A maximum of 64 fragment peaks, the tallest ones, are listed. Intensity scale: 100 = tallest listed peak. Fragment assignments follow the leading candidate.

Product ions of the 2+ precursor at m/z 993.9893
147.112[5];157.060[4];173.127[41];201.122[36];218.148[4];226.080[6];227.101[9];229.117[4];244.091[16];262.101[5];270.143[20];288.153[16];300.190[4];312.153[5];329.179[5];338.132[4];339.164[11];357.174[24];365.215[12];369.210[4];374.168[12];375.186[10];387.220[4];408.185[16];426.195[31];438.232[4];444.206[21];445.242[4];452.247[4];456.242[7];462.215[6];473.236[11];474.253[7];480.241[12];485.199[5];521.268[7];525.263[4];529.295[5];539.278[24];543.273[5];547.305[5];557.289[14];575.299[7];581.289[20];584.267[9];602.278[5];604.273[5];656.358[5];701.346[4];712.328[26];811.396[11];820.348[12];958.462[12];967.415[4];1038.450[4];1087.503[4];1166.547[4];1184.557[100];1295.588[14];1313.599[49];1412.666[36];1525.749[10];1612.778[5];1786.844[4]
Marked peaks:
- 147.112: y1
- 218.148: y2
- 365.215: y3
- 480.241: y4
- 581.289: y5
- 712.328: y6
- 811.396: y7
- 958.462: y8
- 1087.503: y9
- 1184.557: y10
- 1313.599: y11
- 1412.666: y12
- 1525.749: y13
- 1612.778: y14
- 1786.844: y16
- 201.122: b2
- 288.153: b3
- 375.186: b4
- 462.215: b5
- 575.299: b6
- 1166.547: y10-H2O
- 584.267: y10-NH3(2+)
- 1295.588: y11-H2O
- 270.143: b3-H2O
- 357.174: b4-H2O
- 444.206: b5-H2O
- 557.289: b6-H2O
- 656.358: b7-H2O
- 173.127: a2
- 547.305: a6
- 227.101: internal-EP
- 229.117: internal-VE
- 244.091: internal-SSS-H2O
- 262.101: internal-SSS
- 300.190: internal-SLV
- 374.168: internal-PEF
- 387.220: internal-SSLV
- 473.236: internal-PEFV
- 604.273: internal-PEFVM
Peptide candidates:
1. SISSSLVEPEFVMTDFAK, probability 99%
Calculated mass: 1985.9656 Da; Share of listed intensity explained: 76%; Backbone bonds with an ion: 16 of 17; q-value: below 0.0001

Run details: The sample originates from Sparus aurata. Sample details: material: skin mucus; treatment: hypoxia. Protease for the digest: trypsin. The measurements were made on Q Exactive.